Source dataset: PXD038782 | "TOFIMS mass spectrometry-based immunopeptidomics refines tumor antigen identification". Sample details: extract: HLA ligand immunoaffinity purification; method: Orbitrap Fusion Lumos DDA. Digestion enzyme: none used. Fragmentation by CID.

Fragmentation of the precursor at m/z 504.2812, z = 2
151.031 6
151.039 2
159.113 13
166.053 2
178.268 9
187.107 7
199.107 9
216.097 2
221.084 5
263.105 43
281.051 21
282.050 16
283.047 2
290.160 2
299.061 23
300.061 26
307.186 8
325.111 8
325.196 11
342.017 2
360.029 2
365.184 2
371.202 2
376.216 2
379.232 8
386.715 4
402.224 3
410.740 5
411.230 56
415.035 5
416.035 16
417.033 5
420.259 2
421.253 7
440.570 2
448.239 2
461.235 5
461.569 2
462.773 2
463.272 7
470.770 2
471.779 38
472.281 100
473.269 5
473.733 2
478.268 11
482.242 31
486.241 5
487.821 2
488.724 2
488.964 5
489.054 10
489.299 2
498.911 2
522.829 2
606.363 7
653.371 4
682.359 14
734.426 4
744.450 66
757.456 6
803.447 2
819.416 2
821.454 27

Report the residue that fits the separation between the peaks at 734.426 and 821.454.
Observed difference: 87.028. Matching residue: serine (S). Residue mass: 87.032.

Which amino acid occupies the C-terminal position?
K (lysine).

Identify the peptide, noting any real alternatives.
#1 SVSQKLM(+15.99)AK [high]

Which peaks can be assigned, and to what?
m/z 472.281: p-CH4SO 2+
m/z 411.230: y7 2+
m/z 821.454: y7
m/z 159.113: a2
m/z 478.268: y4
m/z 379.232: y7-CH4SO 2+
m/z 606.363: y5
m/z 187.107: b2
m/z 757.456: y7-CH4SO
m/z 734.426: y6
m/z 402.224: y7-H2O 2+
m/z 365.184: y3
m/z 803.447: y7-H2O

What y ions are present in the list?
y3, y4, y5, y6 and y7.